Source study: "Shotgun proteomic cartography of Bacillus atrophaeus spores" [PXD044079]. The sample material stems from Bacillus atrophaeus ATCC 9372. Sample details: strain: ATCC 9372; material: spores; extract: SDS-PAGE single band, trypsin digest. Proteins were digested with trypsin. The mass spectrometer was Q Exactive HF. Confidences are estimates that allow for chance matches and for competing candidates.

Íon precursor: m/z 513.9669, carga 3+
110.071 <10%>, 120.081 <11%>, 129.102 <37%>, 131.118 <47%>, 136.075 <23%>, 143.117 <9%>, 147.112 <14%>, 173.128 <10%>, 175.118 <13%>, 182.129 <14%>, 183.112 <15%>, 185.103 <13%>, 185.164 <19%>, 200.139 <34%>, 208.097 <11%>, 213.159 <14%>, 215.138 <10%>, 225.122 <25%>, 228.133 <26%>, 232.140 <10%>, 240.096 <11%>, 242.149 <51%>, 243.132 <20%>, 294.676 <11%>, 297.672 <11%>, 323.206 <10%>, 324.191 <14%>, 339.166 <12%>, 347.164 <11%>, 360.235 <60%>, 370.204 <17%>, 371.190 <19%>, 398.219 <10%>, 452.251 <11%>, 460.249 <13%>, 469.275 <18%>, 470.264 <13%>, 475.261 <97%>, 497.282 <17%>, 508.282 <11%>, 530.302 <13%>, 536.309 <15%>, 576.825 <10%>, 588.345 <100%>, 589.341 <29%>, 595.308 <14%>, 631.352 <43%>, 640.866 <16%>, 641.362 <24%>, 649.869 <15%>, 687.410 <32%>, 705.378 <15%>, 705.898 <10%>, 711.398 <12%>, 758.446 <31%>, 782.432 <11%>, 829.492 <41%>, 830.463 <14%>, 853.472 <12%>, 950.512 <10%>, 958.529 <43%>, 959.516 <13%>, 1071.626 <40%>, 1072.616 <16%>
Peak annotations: 147.112: y1, 360.235: y3, 475.261: y4, 588.345: y5, 294.676: y5++, 687.410: y6, 758.446: y7, 829.492: y8, 958.529: y9, 1071.626: y10, 536.309: y10++, 649.869: y12++, 242.149: b2, 370.204: b3, 469.275: b4, 711.398: b6, 782.432: b7, 853.472: b8, 129.102: y1-H2O, 640.866: y12-H2O++, 641.362: y12-NH3++, 705.378: y13-NH3++, 225.122: b2-NH3, 452.251: b4-NH3, 508.282: parent-NH3+++, 185.164: int. VI-CO, 200.139: int. QV-CO, 213.159: int. VI, 215.138: int. IE-CO, 228.133: int. QV, 243.132: int. IE, 371.190: int. EAAV
Sequence: LQQVIEAAVLN[+0.9840]GRK
Reliability: secure, 99%
Not ruled out: nothing close
Modified residues: deamidation on N11
Elemental formula: C67H118N20O21
Monoisotopic mass: 1538.8780 Da
Mass error: +0.5 ppm
Share of listed intensity explained: 65%
Backbone bonds with an ion: 11 of 13
From protein: Ribonuclease J (rnj, A0ABM5LVU7)
Species: Bacillus atrophaeus
Order not shown by the fragments: L1-Q2, G12-R13